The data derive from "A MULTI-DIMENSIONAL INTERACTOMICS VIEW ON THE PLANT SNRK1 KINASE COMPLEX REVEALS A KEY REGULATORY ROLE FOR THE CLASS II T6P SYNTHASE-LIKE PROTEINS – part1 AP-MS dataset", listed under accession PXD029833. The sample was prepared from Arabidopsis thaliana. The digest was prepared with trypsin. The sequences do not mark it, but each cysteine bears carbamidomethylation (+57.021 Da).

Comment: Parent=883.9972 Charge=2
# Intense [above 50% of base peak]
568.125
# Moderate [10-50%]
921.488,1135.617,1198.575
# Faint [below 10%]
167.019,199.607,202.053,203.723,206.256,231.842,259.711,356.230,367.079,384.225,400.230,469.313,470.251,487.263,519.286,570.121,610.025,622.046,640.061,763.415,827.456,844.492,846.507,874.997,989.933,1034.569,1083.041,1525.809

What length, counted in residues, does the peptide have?
17 amino acid residues.

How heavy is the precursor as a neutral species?
Multiplying (m/z − 1.00728) by 2 gives a neutral mass of 1765.980 Da.

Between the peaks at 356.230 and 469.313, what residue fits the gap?
Subtraction gives 113.083, which matches the residue mass of leucine or isoleucine (L/I) (113.084).

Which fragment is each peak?
400.230,y4+
487.263,y5+
921.488,y9+
1034.569,y10+
1135.617,y11+
1525.809,y15+
763.415,y15++
827.456,y16++
356.230,b4+
469.313,b5+
846.507,b8+
874.997,precursor-H2O++

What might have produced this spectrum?
IKGGIYTLPSHLSPGAR (99%)

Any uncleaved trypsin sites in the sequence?
1 (after K2).

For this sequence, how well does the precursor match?
The calculated m/z comes out at 883.9992, for an error of -2.3 ppm.

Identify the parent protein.
SNF1-related protein kinase catalytic subunit alpha KIN10 (KIN10, Q38997), residues 229 to 245; it is shared, with other genes numbering 3.

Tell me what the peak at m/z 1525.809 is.
m/z 1525.809 is y15+: the last 15 residues (GGIYTLPSHLSPGAR), charge 1+.